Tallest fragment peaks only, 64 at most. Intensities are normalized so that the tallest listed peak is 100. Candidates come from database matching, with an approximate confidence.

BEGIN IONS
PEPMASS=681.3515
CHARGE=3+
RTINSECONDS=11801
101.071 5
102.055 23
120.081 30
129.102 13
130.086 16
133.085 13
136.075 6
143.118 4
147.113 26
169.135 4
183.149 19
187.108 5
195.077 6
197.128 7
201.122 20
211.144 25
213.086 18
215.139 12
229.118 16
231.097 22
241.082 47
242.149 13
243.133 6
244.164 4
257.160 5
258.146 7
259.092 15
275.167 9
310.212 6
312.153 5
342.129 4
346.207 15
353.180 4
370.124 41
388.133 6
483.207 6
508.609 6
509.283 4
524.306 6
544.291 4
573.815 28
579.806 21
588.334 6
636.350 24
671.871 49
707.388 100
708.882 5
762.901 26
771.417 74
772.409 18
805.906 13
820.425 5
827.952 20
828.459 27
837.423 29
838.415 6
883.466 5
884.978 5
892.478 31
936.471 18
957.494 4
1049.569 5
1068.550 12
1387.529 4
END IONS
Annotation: y1+ +K 147.113, y2+ +Q 275.167, y3+ +A 346.207, y5+ +EI 588.334, y9++ 544.291, y10++ +A 579.806, y11++ +L 636.350, y12++ +A 671.871, y13++ +A 707.388, y14++ +Q 771.417, y15++ +L 827.952, y16++ +E 892.478, b2+ +EE 259.092, b3+ +E 388.133, y1-H2O+ 129.102, y1-NH3+ 130.086, y2-H2O+ 257.160, y2-NH3+ 258.146, y14-NH3++ 762.901, y16-H2O++ 883.466, b2-H2O+ 241.082, b3-H2O+ 370.124, b4-H2O+ 483.207, a1+ 102.055, a2+ 231.097, int LD-CO 201.122, int EL-CO 215.139, int LD 229.118, int LQ 242.149, int EL 243.133, imm(Q) 101.071, y15++ iso1 828.459
Candidate sequences: {"EEELQAALARLDDEIAQK": 0.99}
Formula: C86H144N24O33; Matched intensity: 68%; Backbone bonds with an ion: 12 of 17; Source protein: Myosin-11 (MYH11, P35749); Protein positions: 1089-1106; Taxon: Homo sapiens; Measured neutral mass: 2041.033 Da; Order not fixed by the main ion series: R10-D13, E14-I15
Probably co-isolated: VDPLVSLMMVEK (2+), giving b3+ 312.153, b5+ 524.306, y7+ 837.423, y9+ 1049.569

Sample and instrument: The sample originates from Homo sapiens. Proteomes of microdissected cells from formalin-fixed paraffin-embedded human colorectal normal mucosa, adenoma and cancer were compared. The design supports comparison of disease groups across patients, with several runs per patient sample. The sample: material: colorectal tissue, microdissected cells (FFPE); clinical group: normal mucosa. The digestion used trypsin. Fragmentation = HCD.